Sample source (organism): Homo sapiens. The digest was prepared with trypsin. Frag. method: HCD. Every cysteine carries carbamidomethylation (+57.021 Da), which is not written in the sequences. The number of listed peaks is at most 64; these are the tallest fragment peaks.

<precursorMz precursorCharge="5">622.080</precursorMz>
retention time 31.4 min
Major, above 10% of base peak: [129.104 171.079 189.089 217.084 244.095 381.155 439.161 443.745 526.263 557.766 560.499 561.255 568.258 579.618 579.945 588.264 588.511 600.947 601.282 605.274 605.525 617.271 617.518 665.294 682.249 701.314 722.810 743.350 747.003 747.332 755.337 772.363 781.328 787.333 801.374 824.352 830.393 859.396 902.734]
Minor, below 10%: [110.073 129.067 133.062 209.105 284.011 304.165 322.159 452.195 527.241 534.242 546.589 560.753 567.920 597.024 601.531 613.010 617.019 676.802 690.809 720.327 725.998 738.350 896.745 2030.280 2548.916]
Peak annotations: 304.165 = y2, 824.352 = y6, 526.263 = y8²⁺, 676.802 = y11²⁺, 743.350 = y18³⁺, 772.363 = y19³⁺, 801.374 = y20³⁺, 830.393 = y21³⁺, 859.396 = y22³⁺, 217.084 = b2, 189.089 = a2, 381.155 = internal-DQH, 439.161 = internal-HADD, 452.195 = internal-DQHA, 110.073 = imm H
Proposed peptide: TDANESSSSPEIRDQHADDVKEDFEER - probable, 90%
Chemical formula: C125H192N38O55 | Share of listed intensity explained: 24% | Organism: Homo sapiens | Observed mass: 3105.364 Da | Stretches of unproven order: T1-D2, A3-E5, P10-H16, A17-D19, V20-K21, E22-E25, E26-R27